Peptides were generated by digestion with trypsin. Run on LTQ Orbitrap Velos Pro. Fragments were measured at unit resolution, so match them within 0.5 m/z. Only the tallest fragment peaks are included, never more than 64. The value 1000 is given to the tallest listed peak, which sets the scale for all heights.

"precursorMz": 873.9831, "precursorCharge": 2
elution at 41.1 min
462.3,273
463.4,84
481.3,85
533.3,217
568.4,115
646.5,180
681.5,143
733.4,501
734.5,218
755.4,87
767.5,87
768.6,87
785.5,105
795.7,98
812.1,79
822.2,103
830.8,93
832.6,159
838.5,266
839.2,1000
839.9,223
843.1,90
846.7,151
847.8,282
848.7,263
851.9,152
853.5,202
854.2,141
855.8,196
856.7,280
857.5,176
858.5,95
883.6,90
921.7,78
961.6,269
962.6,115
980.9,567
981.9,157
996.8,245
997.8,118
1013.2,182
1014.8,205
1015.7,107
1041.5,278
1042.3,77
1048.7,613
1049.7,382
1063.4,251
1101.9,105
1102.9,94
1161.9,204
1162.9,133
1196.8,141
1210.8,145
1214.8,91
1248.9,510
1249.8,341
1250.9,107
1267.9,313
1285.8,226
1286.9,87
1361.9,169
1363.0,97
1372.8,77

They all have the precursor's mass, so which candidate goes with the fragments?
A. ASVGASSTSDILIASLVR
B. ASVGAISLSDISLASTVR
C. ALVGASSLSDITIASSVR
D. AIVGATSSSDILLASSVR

B fits best. Matches among the b and y ions: 3 for A, 18 for B, 9 for C and 2 for D.

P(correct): 0.99
Matched peaks: 462.3 -> y4, 463.4 -> y4 M+1, 481.3 -> b6-H2O or y9^2+, 533.3 -> y5, 568.4 -> b7-H2O, 646.5 -> y6, 681.5 -> b8-H2O or y13^2+, 733.4 -> y7, 734.5 -> y7 M+1, 846.7 -> y8, 883.6 -> b10-H2O, 961.6 -> y9, 962.6 -> y9 M+1, 1014.8 -> b11, 1015.7 -> b11 M+1, 1048.7 -> y10, 1049.7 -> y10 M+1, 1161.9 -> y11, 1162.9 -> y11 M+1, 1214.8 -> b13, 1248.9 -> y12, 1249.8 -> y12 M+1, 1267.9 -> b14-H2O, 1285.8 -> b14, 1286.9 -> b14 M+1, 1361.9 -> y13, 1363.0 -> y13 M+1, 1372.8 -> b15